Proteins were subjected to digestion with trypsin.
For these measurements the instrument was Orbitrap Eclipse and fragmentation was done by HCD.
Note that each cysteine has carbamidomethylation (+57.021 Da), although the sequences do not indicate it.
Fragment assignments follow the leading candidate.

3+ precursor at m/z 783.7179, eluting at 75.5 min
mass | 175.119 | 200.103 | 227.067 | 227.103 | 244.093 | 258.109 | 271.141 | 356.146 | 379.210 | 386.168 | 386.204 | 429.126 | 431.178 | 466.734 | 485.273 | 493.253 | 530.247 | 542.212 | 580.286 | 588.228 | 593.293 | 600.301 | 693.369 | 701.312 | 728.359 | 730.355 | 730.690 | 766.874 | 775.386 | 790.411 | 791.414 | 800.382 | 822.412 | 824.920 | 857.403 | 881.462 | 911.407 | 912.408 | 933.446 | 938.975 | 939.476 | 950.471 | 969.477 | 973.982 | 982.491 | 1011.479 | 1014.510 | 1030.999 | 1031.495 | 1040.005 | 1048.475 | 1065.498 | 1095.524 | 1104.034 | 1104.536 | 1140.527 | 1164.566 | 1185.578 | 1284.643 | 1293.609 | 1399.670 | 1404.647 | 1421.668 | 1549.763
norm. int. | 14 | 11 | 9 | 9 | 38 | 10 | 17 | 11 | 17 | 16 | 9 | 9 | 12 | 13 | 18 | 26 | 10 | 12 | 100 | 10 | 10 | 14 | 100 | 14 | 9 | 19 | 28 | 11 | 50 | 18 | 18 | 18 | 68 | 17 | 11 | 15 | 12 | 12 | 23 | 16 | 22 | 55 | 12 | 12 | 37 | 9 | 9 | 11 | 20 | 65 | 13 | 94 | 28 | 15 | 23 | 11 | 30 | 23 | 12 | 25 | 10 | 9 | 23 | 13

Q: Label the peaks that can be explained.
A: 175.119 y1 +R; 379.210 y3 +GF; 493.253 y4 +N; 580.286 y5 +S; 693.369 y6 +L; 822.412 y7 +E; 950.471 y8 +Q; 1065.498 y9 +D; 1164.566 y10 +V; 1293.609 y11 +E; 1421.668 y12 +Q; 1549.763 y13 +K; 775.386 y13 2+; 824.920 y14 2+ +V; 881.462 y15 2+ +L; 938.975 y16 2+ +D; 982.491 y17 2+ +S; 1040.005 y18 2+ +D; 1104.034 y19 2+ +Q; 271.141 b3 +AAQ; 386.168 b4 +D; 588.228 b6 +SD; 701.312 b7 +L; 800.382 b8 +V; 1185.578 b11 +KQE; 593.293 b11 2+; 1284.643 b12 +V; 1399.670 b13 +D; 933.446 y8-NH3; 466.734 y8-H2O 2+; 1048.475 y9-NH3; 1404.647 y12-NH3; 766.874 y13-NH3 2+; 973.982 y17-NH3 2+; 1030.999 y18-H2O 2+; 1031.495 y18-NH3 2+; 1095.524 y19-NH3 2+; 200.103 internal AQ; 244.093 internal QD; 258.109 internal QE; 386.204 internal KQE; 431.178 internal DSDL; 485.273 internal VKQE; 939.476 y16 2+ M+1; 1104.536 y19 2+ M+1

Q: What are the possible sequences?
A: {"AAQDSDLVKQEVDQELSNGFR": "99%"}

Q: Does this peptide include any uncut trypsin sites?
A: Yes; the enzyme missed 1, after K9.

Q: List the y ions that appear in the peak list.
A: y1, y3, y4, y5, y6, y7, y8, y9, y10, y11, y12, y13, y14, y15, y16, y17, y18 and y19.

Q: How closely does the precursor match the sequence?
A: Calculated m/z: 783.7154; error: +3.2 ppm.